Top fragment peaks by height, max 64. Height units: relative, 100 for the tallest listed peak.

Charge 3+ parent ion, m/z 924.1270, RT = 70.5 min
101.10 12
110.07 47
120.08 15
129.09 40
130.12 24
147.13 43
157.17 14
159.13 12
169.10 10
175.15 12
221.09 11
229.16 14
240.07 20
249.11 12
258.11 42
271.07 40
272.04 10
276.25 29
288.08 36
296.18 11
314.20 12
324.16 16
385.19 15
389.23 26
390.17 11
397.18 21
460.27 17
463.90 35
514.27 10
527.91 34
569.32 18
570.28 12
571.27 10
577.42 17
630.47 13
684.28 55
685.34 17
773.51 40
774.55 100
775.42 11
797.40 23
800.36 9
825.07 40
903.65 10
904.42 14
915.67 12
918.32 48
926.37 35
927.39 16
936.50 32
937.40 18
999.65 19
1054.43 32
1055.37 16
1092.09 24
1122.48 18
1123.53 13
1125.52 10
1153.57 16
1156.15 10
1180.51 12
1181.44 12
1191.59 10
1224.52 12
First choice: MRPALDIEQVATGEHWYGQQALEK - 99%
Mods: none
Calculated mass: 2769.3544 Da
Error: +1.7 ppm
Backbone bonds with an ion: 18 of 23
Assigned peaks: 684.28 = b6, 110.07 = immonium H, 147.13 = y1, 825.07 = b15 2+, 271.07 = b2-NH3, 129.09 = y1-H2O, 773.51 = y7, 288.08 = b2, 463.90 = b8 2+, 926.37 = b8, 527.91 = b9 2+, 1054.43 = b9, 936.50 = y8, 276.25 = y2, 389.23 = y3, 1092.09 = b19 2+, 797.40 = b7, 999.65 = b17 2+, 937.40 = y8 iso1, 1122.48 = y9, 569.32 = b5, 460.27 = y4, 577.42 = b10 2+, 685.34 = b6 iso1, 927.39 = b8 iso1, 1153.57 = b10, 1055.37 = b9 iso1, 385.19 = b3, 1123.53 = y9 iso1, 630.47 = y10 2+, 1224.52 = b11, 159.13 = immonium W, 1156.15 = b20 2+, 1191.59 = b21 2+

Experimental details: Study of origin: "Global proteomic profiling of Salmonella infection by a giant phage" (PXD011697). The sample material stems from Salmonella phage SPN3US. The study asks whether mass spectrometry can characterise the proteome of the giant Salmonella phage SPN3US during liquid infection of Salmonella Typhimurium. Cultures were infected with phage or mock-infected with buffer and sampled at several time points after infection. Whole-cell proteins were separated by SDS-PAGE and each lane was cut into slices for LC-MS/MS. Experimental condition: material: cells; medium: M9CA medium with glucose. The digest was prepared with trypsin. Instrument = Orbitrap Fusion Lumos. Fragment m/z values are accurate only to about 0.5.